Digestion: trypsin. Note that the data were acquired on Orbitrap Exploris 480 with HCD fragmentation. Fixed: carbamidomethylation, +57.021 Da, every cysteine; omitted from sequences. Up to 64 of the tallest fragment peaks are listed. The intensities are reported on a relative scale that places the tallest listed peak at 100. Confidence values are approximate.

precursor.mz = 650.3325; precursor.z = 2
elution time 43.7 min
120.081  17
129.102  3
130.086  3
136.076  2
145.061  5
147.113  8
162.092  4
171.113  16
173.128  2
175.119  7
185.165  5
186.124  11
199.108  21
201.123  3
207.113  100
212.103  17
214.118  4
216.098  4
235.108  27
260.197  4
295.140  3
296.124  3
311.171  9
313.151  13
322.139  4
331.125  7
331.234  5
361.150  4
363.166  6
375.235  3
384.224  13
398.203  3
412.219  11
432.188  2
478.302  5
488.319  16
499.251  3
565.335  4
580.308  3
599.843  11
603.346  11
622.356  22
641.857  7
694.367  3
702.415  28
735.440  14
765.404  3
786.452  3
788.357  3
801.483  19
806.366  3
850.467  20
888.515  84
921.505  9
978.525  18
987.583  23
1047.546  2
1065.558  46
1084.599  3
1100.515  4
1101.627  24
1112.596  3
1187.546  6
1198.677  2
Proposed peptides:
- SFSGADLGSFAIK (99%)
Modifications: none; Molecular formula: C59H90N14O19; Share of listed intensity explained: 47%; Bond coverage: 11 of 12; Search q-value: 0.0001
Peak annotations:
- 120.081: imm(F)
- 129.102: y1-H2O+
- 130.086: y1-NH3+
- 145.061: internal-SG
- 147.113: y1+
- 171.113: internal-LG
- 207.113: a2+
- 216.098: internal-SGA
- 235.108: b2+
- 260.197: y2+
- 322.139: b3+
- 331.125: internal-SGAD
- 331.234: y3+
- 361.150: b4-H2O+
- 363.166: internal-FSGA
- 432.188: b5-H2O+
- 478.302: y4+
- 565.335: y5+
- 622.356: y6+
- 735.440: y7+
- 850.467: y8+
- 921.505: y9+
- 978.525: y10+
- 1047.546: y11-H2O+
- 1065.558: y11+